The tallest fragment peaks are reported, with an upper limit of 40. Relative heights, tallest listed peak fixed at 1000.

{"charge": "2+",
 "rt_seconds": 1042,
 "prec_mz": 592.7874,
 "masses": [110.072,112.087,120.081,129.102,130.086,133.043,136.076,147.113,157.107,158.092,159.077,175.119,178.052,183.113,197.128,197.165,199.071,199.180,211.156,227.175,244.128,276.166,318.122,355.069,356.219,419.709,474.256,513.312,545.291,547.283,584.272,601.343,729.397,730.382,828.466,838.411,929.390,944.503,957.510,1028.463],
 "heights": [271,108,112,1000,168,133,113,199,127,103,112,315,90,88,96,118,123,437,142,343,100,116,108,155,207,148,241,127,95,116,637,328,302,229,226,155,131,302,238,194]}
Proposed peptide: RVVTFSC[Carbamidomethyl]C[Carbamidomethyl]R (90%)
Modifications: carbamidomethylation on C7 and carbamidomethylation on C8 | Theoretical neutral mass: 1183.5590 Da | Precursor error: +1.0 ppm | Explained intensity: 24% | Cleavages seen: 3 of 8 | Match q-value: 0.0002
Matched peaks:
ion	m/z
imm R-NH3	112.09
imm F	120.08
imm C(cam)	133.04
y1-H2O+	157.11
y1-NH3+	158.09
y1+	175.12
y2-NH3+	318.12
precursor-NH3++	584.27
y7+	929.39
y8+	1028.46
Probably mixed in: LLEVQGSRPGK, 2+, precursor 592.34. Ions: y1+ 147.11, b2+ 227.18, b3+ 356.22, y6+ 601.34, y7+ 729.40, y8+ 828.47, y9+ 957.51

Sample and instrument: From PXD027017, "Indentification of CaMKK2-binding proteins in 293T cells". The biological material was derived from Homo sapiens. Flag immunoprecipitation from 293T cells overexpressing Flag-EV or Flag-CaMKK2; SDS-PAGE separation, in-gel digestion, peptide extraction; LC-MS/MS on Q Exactive; Proteome Discoverer 2.1. Sample conditions: strain: HEK293T; material: cells; genotype: Flag empty vector; treatment: pull-down control (Flag empty vector); extract: anti-Flag immunoprecipitate. The peptides come from proteins digested with trypsin. Measured on Q Exactive (HCD).